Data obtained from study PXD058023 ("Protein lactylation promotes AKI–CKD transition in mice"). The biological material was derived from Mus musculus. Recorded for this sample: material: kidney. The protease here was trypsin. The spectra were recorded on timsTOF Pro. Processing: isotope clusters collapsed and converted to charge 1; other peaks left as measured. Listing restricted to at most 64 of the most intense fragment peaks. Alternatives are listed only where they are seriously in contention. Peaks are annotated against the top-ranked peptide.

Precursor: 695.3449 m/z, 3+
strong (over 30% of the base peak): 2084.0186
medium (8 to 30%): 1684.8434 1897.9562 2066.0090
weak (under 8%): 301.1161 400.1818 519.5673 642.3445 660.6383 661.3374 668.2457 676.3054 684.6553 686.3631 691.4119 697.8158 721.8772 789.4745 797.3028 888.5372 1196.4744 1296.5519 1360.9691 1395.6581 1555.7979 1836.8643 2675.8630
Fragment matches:
| m/z | ion |
|---|---|
| 789.4745 | y6 |
| 888.5372 | y7 +V |
| 642.3445 | y10^2 +HEE |
| 1555.7979 | y13 +NAS |
| 1684.8434 | y14 +E |
| 1897.9562 | y16 +NV |
| 301.1161 | b3 +GEN |
| 400.1818 | b4 +V |
| 1196.4744 | b11 |
| 697.8158 | b13^2 +VV |
| 1836.8643 | b16 +EK(hib)V |
| 2084.0186 | prec |
Best match: GENVENASHEEVVEK(hib)VTK
Confidence: probable
Also possible: nothing close
Chemical formula: C87H142N24O35; Precursor error: +2.8 ppm; Explained intensity: 82%; Source protein: Na(+)/H(+) exchange regulatory cofactor NHE-RF3 (Pdzk1, Q9JIL4); Residues: 185-202; Taxon: Mus musculus; Neutral mass: 2083.013 Da